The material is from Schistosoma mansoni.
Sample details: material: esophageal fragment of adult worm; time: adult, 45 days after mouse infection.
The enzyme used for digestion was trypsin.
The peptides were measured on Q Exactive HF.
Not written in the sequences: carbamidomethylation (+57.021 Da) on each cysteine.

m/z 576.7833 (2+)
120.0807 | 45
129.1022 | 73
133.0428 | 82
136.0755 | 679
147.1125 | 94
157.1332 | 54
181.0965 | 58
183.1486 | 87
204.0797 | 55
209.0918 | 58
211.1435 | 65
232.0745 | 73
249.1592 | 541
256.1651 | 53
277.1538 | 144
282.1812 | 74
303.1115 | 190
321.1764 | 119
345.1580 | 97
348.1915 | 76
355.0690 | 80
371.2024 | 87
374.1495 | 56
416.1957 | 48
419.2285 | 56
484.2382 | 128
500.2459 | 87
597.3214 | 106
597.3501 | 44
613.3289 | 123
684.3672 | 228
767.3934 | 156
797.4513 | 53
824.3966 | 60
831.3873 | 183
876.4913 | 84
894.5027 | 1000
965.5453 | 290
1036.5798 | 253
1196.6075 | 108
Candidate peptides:
1. [-17.0265]-QPISM[+15.9949]IYSSK (very strong, 99%)
Modified residues: cyclisation to pyroglutamate on the N-terminus and oxidation on M5
Formula: C51H81N11O17S
Calculated mass: 1151.5533 Da
Share of listed intensity explained: 29%
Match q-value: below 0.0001
Neutral mass: 1151.552 Da
Peak assignments:
y1-H2O 129.1022
imm(Y) 136.0755
y1 147.1125
a2 181.0965
b2 209.0918
y3 321.1764
y7 2+ 416.1957
y4 484.2382
y5 597.3214
y7-CH4SO 767.3934
y7 831.3873